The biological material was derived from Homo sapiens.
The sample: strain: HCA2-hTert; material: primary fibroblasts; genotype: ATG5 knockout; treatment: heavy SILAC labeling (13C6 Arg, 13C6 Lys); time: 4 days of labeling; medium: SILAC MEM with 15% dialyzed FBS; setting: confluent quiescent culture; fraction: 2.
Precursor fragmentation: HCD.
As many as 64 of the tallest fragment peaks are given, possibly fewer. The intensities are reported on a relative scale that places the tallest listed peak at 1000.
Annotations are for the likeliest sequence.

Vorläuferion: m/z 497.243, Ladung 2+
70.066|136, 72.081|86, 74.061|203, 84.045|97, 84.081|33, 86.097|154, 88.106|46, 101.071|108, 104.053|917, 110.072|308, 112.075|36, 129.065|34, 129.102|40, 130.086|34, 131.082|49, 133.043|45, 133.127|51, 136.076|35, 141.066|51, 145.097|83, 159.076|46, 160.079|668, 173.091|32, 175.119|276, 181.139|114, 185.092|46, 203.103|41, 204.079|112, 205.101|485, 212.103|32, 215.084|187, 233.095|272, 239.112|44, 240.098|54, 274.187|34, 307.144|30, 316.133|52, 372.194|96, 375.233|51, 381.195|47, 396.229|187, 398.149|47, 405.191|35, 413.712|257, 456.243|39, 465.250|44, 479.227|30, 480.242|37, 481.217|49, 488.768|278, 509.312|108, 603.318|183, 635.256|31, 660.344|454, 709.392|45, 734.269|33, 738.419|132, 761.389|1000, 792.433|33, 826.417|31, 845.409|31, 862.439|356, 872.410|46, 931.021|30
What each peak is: 72.081 (immonium V), 74.061 (immonium T), 104.053 (immonium M), 131.082 (internal TG-28), 141.066 (internal TG-18), 159.076 (internal TG), 175.119 (y1), 185.092 (internal TT-18), 203.103 (internal TT), 205.101 (a2), 215.084 (b2-18), 233.095 (b2), 274.187 (y2), 316.133 (b3-18), 372.194 (y7-18^2+), 375.233 (y3), 381.195 (y7^2+), 603.318 (y5), 660.344 (y6), 761.389 (y7), 845.409 (y8-17), 862.439 (y8)
First choice: MTTGNNTVR (very high)
Modifications: none | Calculated mass: 992.4709 Da | Bond coverage: 7 of 8 | Source protein: Ubiquitin-conjugating enzyme E2 Z (UBE2Z, Q9H832) | Residues: 168-176 | Species: Homo sapiens | Observed mass: 992.471 Da | Stretches of unproven order: none